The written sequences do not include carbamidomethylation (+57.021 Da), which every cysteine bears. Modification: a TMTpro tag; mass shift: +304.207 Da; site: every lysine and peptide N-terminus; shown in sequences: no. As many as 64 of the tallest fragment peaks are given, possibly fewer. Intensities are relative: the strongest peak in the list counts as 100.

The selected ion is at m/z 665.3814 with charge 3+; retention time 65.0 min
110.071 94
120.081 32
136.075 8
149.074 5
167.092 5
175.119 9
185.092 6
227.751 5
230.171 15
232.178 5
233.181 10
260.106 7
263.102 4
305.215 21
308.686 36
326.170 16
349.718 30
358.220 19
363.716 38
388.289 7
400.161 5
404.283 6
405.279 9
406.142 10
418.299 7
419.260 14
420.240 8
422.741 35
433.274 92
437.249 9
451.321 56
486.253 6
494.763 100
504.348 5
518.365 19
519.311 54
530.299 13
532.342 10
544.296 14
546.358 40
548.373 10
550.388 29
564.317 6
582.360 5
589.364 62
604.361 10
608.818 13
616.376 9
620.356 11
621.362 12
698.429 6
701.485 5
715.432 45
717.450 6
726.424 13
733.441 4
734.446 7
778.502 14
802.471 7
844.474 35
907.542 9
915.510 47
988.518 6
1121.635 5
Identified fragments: y1 +K at 451.321; y2 +V at 550.388; y4 +ID at 778.502; y5 +E at 907.542; y7 +DV at 1121.635; b1 +N at 419.260; b2 +I at 532.342; b3 +G at 589.364; b4 +H at 726.424; b4^2+ at 363.716; b5^2+ +F at 437.249; b6 +D at 988.518; b6^2+ at 494.763; b7^2+ +V at 544.296; b8^2+ +E at 608.818; b6-NH3^2+ at 486.253; a2 at 504.348; a4 at 698.429; int FD at 263.102; int HFD at 400.161; immonium H at 110.071; immonium F at 120.081; intact tag at 305.215
Best candidate: NIGHFDVEIDVK
Probability correct: 0.99
Modified residues: only the fixed ones; Chemical formula: C78[13C]14H146N18[15N]4O26; Mass error: +4.7 ppm; Share of listed intensity explained: 45%; Bonds covered: 10 of 11; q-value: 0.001; Neutral mass: 1993.122 Da; Cleavage: one end was not made by the enzyme; Order not fixed by the main ion series: I9-D10

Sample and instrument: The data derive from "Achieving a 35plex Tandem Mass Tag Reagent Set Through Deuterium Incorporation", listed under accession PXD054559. The specimen is from Homo sapiens. The enzyme used for digestion was trypsin. Fragmentation used: HCD.